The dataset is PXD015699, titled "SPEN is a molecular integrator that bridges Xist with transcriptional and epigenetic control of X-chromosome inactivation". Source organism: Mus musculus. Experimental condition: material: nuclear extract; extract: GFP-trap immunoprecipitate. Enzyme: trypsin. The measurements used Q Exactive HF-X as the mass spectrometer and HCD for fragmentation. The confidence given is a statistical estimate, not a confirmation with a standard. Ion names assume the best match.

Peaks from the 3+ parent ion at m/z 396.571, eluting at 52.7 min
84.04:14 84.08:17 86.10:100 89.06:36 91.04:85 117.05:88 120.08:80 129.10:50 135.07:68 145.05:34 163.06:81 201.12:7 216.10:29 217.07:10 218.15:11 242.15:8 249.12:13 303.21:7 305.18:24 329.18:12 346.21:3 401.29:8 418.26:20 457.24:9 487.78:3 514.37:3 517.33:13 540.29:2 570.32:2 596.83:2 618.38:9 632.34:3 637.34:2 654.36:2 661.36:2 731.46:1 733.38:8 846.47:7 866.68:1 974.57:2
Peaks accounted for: 218.15 y2, 305.18 y3, 418.26 y4, 517.33 y5, 618.38 y6, 731.46 y7, 216.10 b2, 329.18 b3, 457.24 b4, 570.32 b5, 129.10 y1-H2O, 201.12 y2-NH3, 84.04 immonium Q-NH3, 84.08 immonium K-NH3, 86.10 immonium L/I
Top candidate: SQLQITVISAK
Confidence: 0.99
PTMs: none
Calculated mass: 1186.6921 Da
Matched intensity: 36%